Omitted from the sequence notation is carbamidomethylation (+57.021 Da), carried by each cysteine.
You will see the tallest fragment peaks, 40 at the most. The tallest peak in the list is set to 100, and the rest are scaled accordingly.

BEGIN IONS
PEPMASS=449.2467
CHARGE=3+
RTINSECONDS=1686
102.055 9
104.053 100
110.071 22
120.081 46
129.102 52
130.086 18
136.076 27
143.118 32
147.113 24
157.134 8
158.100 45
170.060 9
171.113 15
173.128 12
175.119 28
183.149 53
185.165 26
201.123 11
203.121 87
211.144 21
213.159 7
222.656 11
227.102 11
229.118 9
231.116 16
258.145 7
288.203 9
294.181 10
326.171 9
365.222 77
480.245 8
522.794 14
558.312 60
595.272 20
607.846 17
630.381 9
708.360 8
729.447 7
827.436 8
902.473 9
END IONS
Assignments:
m/z 175.12: y1 +R
m/z 288.20: y2 +L
m/z 222.66: y3++ +R
m/z 365.22: y6++ +GID
m/z 522.79: y9++ +SID
m/z 558.31: y10++ +A
m/z 607.85: y11++ +V
m/z 231.12: b2 +MV
m/z 827.44: y7-NH3
m/z 203.12: a2
m/z 143.12: internal VA-CO
m/z 171.11: internal VA
m/z 173.13: internal SI-CO
m/z 201.12: internal SI
m/z 229.12: internal ID
m/z 258.15: internal VAS
m/z 104.05: imm(M)
Proposed sequence: MVASIDGIDRLR (prob. 99%)
Modifications: none
Share of listed intensity explained: 53%
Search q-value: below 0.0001
Protein: tRNA-2-methylthio-N(6)-dimethylallyladenosine synthase (miaB, B6EIN8)
Protein positions: 224-235
Species: Aliivibrio salmonicida
Order not fixed by the main ion series: S4-D6, G7-D9

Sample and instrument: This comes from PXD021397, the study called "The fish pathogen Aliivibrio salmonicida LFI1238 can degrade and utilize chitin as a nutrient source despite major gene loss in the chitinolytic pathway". Source species: Aliivibrio salmonicida LFI1238. Sample conditions: strain: LFI1238; medium: minimal medium with 1% beta-chitin as sole carbon source; time: mid-exponential phase. Protease: trypsin. The instrument in this experiment was Q Exactive; ions were fragmented by HCD.